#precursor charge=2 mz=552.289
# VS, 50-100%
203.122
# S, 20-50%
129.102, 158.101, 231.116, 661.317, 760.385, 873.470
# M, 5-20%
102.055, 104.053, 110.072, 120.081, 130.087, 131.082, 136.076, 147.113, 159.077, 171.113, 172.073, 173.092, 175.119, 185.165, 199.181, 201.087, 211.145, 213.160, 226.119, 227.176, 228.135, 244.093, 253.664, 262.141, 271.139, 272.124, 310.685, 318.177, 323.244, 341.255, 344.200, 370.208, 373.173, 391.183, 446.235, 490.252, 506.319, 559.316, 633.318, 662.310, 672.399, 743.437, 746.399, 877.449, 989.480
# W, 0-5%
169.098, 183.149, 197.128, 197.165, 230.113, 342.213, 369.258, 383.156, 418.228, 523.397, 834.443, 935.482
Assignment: MVLVGNVEDK (99%)
Modified residues: none; Monoisotopic mass: 1102.5692 Da; Matched intensity: 54%; Protein match: ribose-phosphate diphosphokinase (NCU06970, V5IML6); Protein positions: 210-219; Neutral mass: 1102.563 Da; Order not fixed by the main ion series: M1-V2, G5-N6
Explained peaks: y1+ (147.11), y2+ (262.14), y3+ (391.18), y4+ (490.25), y6+ (661.32), y7+ (760.39), y8+ (873.47), b2+ (231.12), b3+ (344.20), y1-H2O+ (129.10), y1-NH3+ (130.09), y3-H2O+ (373.17), a2+ (203.12), int GN (172.07), int VL-CO (185.17), int VL (213.16), int VGN (271.14), int VGNV (370.21), E immonium (102.06), M immonium (104.05)

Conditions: organism=Neurospora crassa. Enzyme used for proteolysis: trypsin. The measurements were made on Q Exactive.